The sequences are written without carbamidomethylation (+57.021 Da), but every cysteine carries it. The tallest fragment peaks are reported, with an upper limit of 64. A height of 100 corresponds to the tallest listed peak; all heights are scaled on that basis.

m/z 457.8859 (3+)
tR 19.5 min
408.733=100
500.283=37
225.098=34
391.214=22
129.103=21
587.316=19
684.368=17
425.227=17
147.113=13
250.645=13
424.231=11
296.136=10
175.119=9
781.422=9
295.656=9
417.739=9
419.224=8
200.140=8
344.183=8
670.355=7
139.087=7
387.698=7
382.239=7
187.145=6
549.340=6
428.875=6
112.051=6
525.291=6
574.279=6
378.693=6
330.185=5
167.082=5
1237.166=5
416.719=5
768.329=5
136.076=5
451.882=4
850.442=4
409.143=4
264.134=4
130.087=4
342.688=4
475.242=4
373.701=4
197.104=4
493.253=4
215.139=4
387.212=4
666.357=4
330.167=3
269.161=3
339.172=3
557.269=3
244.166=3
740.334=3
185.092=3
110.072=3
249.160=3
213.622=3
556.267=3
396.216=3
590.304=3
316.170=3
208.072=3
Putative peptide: SHAKS[+79.9663]PPSPVER
Confidence: almost certain, 99%
Elemental formula: C55H91N18O21P
Monoisotopic mass: 1370.6344 Da
Mass error: +1.1 ppm
Intensity explained: 50%
Bonds covered: 9 of 11
Source protein: A-kinase anchor protein 12 (AKAP12, Q02952)
Protein positions: 1324-1335
Protein's organism: Homo sapiens
Observed mass: 1370.636 Da
Cleavage: one end was not made by the enzyme
Residues whose order the peaks leave open: P9-E11
Fragment matches:
* 175.119 = y1 +R
* 500.283 = y4 +PVE
* 250.645 = y4^2
* 587.316 = y5 +S
* 684.368 = y6 +P
* 342.688 = y6^2
* 781.422 = y7 +P
* 391.214 = y7^2
* 574.279 = y10^2 +AKS[+79.9663]
* 428.875 = y11^3 +H
* 225.098 = b2 +SH
* 296.136 = b3 +A
* 424.231 = b4 +K
* 666.357 = y6-18
* 850.442 = y8-98
* 525.291 = y10-98^2
* 493.253 = b5-98
* 590.304 = b6-98
* 295.656 = b6-98^2
* 344.183 = b7-98^2
* 387.698 = b8-98^2
* 197.104 = a2
* 425.227 = precursor-98^3
* 451.882 = precursor-18^3
* 167.082 = internal PS-18
* 185.092 = internal PS
* 200.140 = internal AK
* 110.072 = H immonium

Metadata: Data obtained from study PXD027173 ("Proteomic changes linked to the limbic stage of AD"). Organism: Homo sapiens. Sample conditions: material: brain tissue, entorhinal cortex; clinical group: Alzheimer's disease (Braak stage III-IV); extract: Fe(III)-IMAC phosphopeptide enrichment. Protein cleavage by trypsin. Data were collected with HCD fragmentation on Q Exactive HF.